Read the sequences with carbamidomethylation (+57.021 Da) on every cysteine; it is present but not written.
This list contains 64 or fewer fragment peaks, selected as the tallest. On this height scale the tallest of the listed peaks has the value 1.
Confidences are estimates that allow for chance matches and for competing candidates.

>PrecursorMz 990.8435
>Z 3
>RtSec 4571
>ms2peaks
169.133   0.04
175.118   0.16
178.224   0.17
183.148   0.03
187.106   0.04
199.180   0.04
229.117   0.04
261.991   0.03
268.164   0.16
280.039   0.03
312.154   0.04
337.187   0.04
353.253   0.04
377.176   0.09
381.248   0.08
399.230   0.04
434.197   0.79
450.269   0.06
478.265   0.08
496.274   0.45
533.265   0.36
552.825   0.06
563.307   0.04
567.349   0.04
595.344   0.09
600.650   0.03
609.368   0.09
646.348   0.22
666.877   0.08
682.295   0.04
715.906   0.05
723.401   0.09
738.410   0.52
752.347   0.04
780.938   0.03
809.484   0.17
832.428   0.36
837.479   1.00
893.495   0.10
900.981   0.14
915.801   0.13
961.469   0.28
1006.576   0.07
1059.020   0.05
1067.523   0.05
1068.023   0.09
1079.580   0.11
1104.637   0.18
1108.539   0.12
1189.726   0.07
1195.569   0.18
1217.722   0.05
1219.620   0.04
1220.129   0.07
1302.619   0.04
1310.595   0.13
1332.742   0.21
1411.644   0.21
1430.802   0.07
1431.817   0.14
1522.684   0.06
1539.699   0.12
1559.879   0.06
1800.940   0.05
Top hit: LREPLEVPGLLDVQTDSFEWLVGSDR
How sure: 0.99
PTMs: none
Chemical formula: C133H208N34O43
Error: -1.6 ppm
Bonds covered: 19 of 25
Protein: DNA-directed RNA polymerase subunit beta (rpoB, P60281)
Protein positions: 35-60
Taxon: Mycolicibacterium smegmatis
Residues whose order the peaks leave open: L1-E3, P4-L5, P8-L10, S24-D25
Interpreted peaks: 175.118 -> y1, 377.176 -> y3, 434.197 -> y4, 533.265 -> y5, 646.348 -> y6, 832.428 -> y7, 961.469 -> y8, 1108.539 -> y9, 1195.569 -> y10, 1310.595 -> y11, 1411.644 -> y12, 1539.699 -> y13, 1067.523 -> y19(2+), 399.230 -> b3, 609.368 -> b5, 738.410 -> b6, 837.479 -> b7, 1104.637 -> b10, 552.825 -> b10(2+), 1217.722 -> b11, 1332.742 -> b12, 666.877 -> b12(2+), 1431.817 -> b13, 1559.879 -> b14, 1219.620 -> b21(2+), 1522.684 -> y13-17, 809.484 -> a7, 1189.726 -> a11, 229.117 -> int EV, 268.164 -> int PGL, 381.248 -> int PGLL, 496.274 -> int PGLLD, 595.344 -> int PGLLDV, 1068.023 -> y19(2+) iso1, 1220.129 -> b21(2+) iso1

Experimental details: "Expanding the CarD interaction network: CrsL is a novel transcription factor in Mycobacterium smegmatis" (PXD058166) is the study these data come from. This one is from Mycolicibacterium smegmatis. Anti-FLAG M2 resin immunoprecipitation from lysates, elution with 3x FLAG peptide, tryptic digestion; nanoLC on Acclaim PepMap100 50 cm column coupled to Orbitrap Fusion Lumos, label-free. Conditions of this sample: material: cells; genotype: CarD-FLAG; treatment: anhydrotetracycline induction; dose: 1 ng/mL anhydrotetracycline; time: exponential phase (6 h); medium: Middlebrook 7H9 with 0.2% glycerol and 0.05% Tween 80; extract: anti-FLAG immunoprecipitation eluate. Proteolysis: trypsin. Which instrument and fragmentation? Orbitrap Fusion Lumos and HCD.